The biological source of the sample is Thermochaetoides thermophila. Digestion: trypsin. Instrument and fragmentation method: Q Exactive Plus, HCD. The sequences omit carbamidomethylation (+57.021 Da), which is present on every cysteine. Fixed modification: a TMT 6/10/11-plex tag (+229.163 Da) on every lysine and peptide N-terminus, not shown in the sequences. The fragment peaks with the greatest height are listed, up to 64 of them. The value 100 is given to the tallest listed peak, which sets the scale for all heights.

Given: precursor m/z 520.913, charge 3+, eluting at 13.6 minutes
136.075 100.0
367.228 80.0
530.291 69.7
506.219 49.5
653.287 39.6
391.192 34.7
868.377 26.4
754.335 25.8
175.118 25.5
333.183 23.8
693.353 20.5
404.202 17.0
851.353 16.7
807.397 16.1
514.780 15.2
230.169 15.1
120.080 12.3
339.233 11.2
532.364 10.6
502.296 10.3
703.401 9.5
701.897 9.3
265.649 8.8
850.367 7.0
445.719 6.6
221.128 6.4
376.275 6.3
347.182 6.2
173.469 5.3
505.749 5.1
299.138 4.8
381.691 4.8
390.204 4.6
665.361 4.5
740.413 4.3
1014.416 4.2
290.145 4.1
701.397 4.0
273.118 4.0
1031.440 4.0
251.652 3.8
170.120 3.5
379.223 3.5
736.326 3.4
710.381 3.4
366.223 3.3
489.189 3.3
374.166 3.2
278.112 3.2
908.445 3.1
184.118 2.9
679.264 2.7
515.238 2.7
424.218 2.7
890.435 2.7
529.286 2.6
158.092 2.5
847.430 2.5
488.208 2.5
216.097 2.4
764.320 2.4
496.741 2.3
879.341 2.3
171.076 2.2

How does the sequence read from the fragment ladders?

The precursor ion (m/z 520.913, charge 3+) has a neutral mass of 1559.717 Da.

Reading from the C-terminal end, the y series starts at water plus a proton (19.018):
y1 175.118: +156.100 = R
y2 290.145: +115.027 = D
y3 391.192: +101.047 = T
y4 506.219: +115.027 = D
y5 653.287: +147.068 = F
y6 754.335: +101.048 = T
y7 868.377: +114.042 = N
y8 1031.440: +163.063 = Y
Spacing between the final y ion and MH+: 529.28 = a gap that may be H + Y, or N + W, after taking off the terminal +229.16 (this step gives no order)

b series (read from the N-terminus; start 1.007, a proton):
b1 367.228: +366.221 = H with the terminal +229.16
b2 530.291: +163.063 = Y
b3 693.353: +163.062 = Y
b4 807.397: +114.044 = N
b5 908.445: +101.048 = T

Result: HYYNTFDTDR, 1559.721 Da (calculated).

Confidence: 99%
Identified fragments:
- 120.080: imm(F)
- 136.075: imm(Y)
- 158.092: y1-17
- 175.118: y1
- 184.118: b1(2+)
- 216.097: int. NT
- 230.169: cleaved tag
- 265.649: b2(2+)
- 273.118: y2-17
- 278.112: int. YN
- 290.145: y2
- 339.233: a1
- 347.182: b3(2+)
- 367.228: b1
- 374.166: y3-17
- 391.192: y3
- 404.202: b4(2+)
- 445.719: b5-18(2+)
- 488.208: y4-18
- 489.189: y4-17
- 502.296: a2
- 506.219: y4
- 515.238: parent-17(3+)
- 530.291: b2
- 653.287: y5
- 665.361: a3
- 693.353: b3
- 736.326: y6-18
- 754.335: y6
- 807.397: b4
- 850.367: y7-18
- 851.353: y7-17
- 868.377: y7
- 890.435: b5-18
- 908.445: b5
- 1014.416: y8-17
- 1031.440: y8